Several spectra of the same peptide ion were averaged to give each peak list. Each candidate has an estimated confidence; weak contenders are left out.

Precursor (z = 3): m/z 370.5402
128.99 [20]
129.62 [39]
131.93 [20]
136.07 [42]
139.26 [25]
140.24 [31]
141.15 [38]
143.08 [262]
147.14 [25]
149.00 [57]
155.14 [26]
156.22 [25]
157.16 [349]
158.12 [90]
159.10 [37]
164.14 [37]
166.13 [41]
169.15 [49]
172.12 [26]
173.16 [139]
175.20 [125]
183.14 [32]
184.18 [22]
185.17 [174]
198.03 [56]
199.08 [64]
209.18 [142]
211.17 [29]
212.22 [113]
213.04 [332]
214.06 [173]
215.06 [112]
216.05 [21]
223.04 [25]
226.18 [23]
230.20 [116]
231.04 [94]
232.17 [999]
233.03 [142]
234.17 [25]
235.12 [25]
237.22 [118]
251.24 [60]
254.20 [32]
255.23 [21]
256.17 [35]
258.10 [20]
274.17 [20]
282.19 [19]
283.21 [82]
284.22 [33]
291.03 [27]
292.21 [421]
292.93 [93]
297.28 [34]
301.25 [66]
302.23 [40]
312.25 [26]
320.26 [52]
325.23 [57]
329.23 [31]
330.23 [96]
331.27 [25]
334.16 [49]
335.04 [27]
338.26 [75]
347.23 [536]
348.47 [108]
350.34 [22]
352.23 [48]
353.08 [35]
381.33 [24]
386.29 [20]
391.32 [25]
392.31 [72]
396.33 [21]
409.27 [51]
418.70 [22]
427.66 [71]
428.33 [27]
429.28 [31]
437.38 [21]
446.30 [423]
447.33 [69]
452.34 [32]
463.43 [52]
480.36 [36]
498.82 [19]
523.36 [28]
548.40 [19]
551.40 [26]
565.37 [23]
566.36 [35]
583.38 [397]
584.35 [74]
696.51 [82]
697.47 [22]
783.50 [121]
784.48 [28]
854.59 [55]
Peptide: LAAASIHVN(deam)GR - high
PTMs: deamidation on N9
Labelled peaks:
157.16 a2 or y1-18
175.20 y1
185.17 b2
232.17 y2
292.21 y5^2
330.23 y3-17
347.23 y3
392.31 y7^2
446.30 y4
447.33 y4 13C
583.38 y5
584.35 y5 13C
696.51 y6
697.47 y6 13C
783.50 y7
784.48 y7 13C
854.59 y8

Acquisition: Species sampled: Zea mays. MS/MS fragmentation: HCD. Fragment masses are of low resolution, good to about 0.5 m/z.